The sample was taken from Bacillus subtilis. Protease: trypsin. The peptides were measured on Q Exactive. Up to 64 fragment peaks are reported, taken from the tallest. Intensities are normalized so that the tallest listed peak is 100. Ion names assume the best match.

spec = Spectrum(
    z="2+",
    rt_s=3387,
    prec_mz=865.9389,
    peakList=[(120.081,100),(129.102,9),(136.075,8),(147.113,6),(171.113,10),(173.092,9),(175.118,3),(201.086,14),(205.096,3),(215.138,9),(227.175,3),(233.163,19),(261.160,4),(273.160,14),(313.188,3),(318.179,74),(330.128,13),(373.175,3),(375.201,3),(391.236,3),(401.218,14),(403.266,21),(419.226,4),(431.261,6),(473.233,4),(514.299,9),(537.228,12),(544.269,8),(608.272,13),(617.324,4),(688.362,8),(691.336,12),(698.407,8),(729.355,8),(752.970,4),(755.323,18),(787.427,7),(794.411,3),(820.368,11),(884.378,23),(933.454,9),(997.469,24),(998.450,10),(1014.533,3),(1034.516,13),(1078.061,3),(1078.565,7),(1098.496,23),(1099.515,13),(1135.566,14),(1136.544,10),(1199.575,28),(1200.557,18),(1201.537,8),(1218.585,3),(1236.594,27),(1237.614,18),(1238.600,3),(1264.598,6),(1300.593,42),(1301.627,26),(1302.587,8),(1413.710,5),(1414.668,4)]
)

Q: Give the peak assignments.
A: 147.113: y1+ | 537.228: y4+ | 608.272: y5+ | 884.378: y7+ | 997.469: y8+ | 1098.496: y9+ | 1199.575: y10+ | 1300.593: y11+ | 1413.710: y12+ | 171.113: b2+ | 318.179: b3+ | 431.261: b4+ | 129.102: y1-H2O+ | 373.175: y3-NH3+ | 473.233: y4-CH4SO+ | 544.269: y5-CH4SO+ | 691.336: y6-CH4SO+ | 1034.516: y9-CH4SO+ | 1135.566: y10-CH4SO+ | 514.299: b5-H2O+ | 403.266: a4+ | 205.096: internal-GF | 215.138: internal-IT | 233.163: internal-FI-CO | 261.160: internal-FI | 419.226: internal-GFIT | 120.081: imm(F)

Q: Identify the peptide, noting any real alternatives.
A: LGFITTTLEFAM(ox)QDK (prob. 0.99)

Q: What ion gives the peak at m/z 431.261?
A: m/z 431.261 represents b4+, namely the first 4 residues (LGFI), charge 1+.

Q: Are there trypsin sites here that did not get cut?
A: No, none.

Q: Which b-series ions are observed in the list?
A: b2, b3 and b4.